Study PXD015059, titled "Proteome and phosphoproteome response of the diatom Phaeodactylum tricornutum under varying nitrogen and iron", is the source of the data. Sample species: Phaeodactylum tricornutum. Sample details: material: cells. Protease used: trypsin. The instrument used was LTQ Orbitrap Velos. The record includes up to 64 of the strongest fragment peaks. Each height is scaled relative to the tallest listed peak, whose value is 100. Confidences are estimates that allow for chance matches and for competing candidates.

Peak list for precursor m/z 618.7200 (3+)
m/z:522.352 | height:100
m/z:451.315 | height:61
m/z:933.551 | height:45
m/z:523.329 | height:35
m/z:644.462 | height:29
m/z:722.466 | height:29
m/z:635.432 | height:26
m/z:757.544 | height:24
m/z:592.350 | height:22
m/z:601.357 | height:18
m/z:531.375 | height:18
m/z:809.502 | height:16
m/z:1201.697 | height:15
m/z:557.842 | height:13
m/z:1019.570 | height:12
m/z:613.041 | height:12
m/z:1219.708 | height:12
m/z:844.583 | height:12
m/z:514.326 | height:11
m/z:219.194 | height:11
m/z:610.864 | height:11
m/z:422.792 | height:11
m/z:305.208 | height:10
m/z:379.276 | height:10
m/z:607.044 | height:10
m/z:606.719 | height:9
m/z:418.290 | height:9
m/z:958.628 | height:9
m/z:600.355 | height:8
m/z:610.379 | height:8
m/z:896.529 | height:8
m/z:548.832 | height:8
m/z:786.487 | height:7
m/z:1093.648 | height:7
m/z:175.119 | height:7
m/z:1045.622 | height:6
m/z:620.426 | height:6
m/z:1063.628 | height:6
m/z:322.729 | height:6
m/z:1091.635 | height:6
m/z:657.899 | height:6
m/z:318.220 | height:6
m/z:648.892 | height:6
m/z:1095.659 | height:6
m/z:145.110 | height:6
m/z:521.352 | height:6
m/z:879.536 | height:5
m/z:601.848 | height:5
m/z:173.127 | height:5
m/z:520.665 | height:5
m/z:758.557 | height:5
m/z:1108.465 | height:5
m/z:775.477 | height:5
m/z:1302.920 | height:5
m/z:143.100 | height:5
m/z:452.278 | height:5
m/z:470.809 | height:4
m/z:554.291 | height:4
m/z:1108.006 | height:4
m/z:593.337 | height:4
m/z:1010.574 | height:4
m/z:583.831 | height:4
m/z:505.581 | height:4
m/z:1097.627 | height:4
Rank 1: (+304.21)-LIILSNSSSLAK(+304.21) (99%)
PTMs: an iTRAQ 8-plex tag on the N-terminus and an iTRAQ 8-plex tag on K12
Precursor mass error: -3.5 ppm
Share of listed intensity explained: 50%
Bond coverage: 11 of 11
Organism: Phaeodactylum tricornutum
Neutral mass: 1853.138 Da
Order not shown by the fragments: none
Assigned peaks: y1 (451.32); y2 (522.35); y3 (635.43); y3 2+ (318.22); y4 (722.47); y5 (809.50); y6 (896.53); y7 (1010.57); b1 (418.29); b2 (531.38); b3 (644.46); b4 (757.54); b5 (844.58); b6 (958.63); b9 (1219.71); b9-H2O (1201.70); p-NH3 3+ (613.04); cleaved tag (305.21)